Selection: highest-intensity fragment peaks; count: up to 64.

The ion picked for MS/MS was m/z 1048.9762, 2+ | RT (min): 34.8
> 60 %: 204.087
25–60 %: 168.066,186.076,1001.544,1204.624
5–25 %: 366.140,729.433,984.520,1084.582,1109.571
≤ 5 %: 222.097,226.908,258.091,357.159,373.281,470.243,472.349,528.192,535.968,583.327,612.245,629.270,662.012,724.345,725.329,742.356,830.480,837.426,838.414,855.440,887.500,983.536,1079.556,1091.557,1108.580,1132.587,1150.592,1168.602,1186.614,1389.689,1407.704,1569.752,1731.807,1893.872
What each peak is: y3 373.281, y4 472.349, y6 729.433, y7 830.480, y8 887.500, b6 629.270, b7 742.356, b8 855.440, b6-17 612.245, b7-18 724.345, b7-17 725.329, b8-18 837.426, b8-17 838.414, HexNAc-2H2O 168.066, HexNAc-H2O 186.076, HexNAc 204.087, HexHexNAc 366.140, Hex2HexNAc 528.192, Y0 1001.544, Y1 1204.624, Y2 1407.704, Y3 1569.752, Y4 1731.807, Y5 1893.872, internal PC(+57.02) 258.091, internal PC(+57.02)V 357.159, internal PC(+57.02)VL 470.243, internal PC(+57.02)VLL 583.327
Rank 1: N(+1095.40)GTPC(+57.02)VLLK
Confidence in the match: 90%
Lower-ranked matches: n/a
Bond coverage: 7 of 8
Precursor neutral mass: 2095.938 Da
Stretches of unproven order: P4-C5

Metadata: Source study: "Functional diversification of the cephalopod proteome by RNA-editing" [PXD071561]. Taxon: Doryteuthis pealeii. The study examines how extensive ADAR-mediated RNA editing in the squid Doryteuthis pealeii diversifies its proteome. Recoded peptides were measured by quantitative proteomics, together with acetylation, ADP-ribosylation and ubiquitin enrichments and matching abundance runs, to assess effects on protein stability, localization, modifications and activity. Protease for the digest: trypsin. Acquired on Orbitrap Exploris 480 with HCD.